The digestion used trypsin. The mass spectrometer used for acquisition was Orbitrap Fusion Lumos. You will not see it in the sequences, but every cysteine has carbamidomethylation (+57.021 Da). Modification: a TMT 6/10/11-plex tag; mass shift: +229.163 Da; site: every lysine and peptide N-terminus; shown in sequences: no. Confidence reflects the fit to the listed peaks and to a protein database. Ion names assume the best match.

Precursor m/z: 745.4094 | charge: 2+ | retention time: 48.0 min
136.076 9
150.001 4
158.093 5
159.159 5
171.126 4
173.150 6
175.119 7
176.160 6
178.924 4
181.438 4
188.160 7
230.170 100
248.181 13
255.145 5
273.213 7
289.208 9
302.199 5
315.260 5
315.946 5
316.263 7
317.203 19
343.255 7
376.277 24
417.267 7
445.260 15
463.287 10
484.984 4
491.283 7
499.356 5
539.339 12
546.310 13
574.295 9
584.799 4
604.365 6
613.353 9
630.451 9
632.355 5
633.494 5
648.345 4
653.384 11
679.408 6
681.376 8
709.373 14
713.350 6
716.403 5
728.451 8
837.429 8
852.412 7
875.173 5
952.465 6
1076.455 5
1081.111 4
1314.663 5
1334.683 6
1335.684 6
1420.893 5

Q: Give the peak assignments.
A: 376.277 (y1) | 539.339 (y2) | 653.384 (y3) | 317.203 (b1) | 445.260 (b2) | 546.310 (b3) | 709.373 (b4) | 837.429 (b5) | 289.208 (a1) | 417.267 (a2) | 681.376 (a4) | 136.076 (imm. Y) | 230.170 (tag ion)

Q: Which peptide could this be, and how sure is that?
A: SQTYQNYK (confidence 99%)